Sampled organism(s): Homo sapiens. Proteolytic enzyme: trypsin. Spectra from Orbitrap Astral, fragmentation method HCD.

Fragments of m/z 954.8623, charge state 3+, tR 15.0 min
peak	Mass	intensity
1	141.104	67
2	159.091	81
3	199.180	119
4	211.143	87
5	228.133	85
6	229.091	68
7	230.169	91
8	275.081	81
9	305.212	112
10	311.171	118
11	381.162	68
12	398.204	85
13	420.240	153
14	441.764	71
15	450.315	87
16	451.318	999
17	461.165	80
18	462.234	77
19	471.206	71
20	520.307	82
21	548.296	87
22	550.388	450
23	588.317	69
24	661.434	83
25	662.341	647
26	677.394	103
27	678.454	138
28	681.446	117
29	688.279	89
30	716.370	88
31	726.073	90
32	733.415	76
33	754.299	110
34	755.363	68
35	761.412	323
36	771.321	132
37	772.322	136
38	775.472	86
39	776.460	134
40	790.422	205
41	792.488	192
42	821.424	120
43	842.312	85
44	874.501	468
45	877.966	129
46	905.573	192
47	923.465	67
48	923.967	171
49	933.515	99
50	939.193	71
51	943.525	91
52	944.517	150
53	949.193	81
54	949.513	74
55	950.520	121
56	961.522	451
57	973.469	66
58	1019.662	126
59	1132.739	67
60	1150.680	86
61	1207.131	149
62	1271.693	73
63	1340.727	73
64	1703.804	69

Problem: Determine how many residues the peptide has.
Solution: A total of 19 residues.

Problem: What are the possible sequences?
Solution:
1. (tmtpro)-DQNVLSPVNC(cam)WNLLLNQVK(tmtpro) - near certain, 99%

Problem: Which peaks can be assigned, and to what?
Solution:
451.318	y1
662.341	b3
874.501	b5
961.522	b6
550.388	y2
761.412	b4
792.488	y4
905.573	y5
420.240	b1
678.454	y3
771.321	internal PVNC(cam)WN
311.171	internal PVN
305.212	intact tag
943.525	b6-H2O
548.296	b2
775.472	y4-NH3
228.133	internal NL
398.204	internal SPVN
520.307	a2
159.091	imm W
275.081	internal NC(cam)
949.193	precursor-NH3+++
733.415	a4
1271.693	b9

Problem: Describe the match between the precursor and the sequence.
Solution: m/z calculated: 954.8646. Resulting error: -2.4 ppm.

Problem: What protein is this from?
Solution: SLIT-ROBO Rho GTPase-activating protein 2 (SRGAP2, O75044), residues 89 to 107 (other genes whose proteins hold it: 2).

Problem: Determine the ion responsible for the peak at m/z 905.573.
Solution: That's y5 at m/z 905.573, in other words the last 5 residues (LNQVK), charge 1+.

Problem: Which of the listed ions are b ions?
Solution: b1, b2, b3, b4, b5, b6 and b9.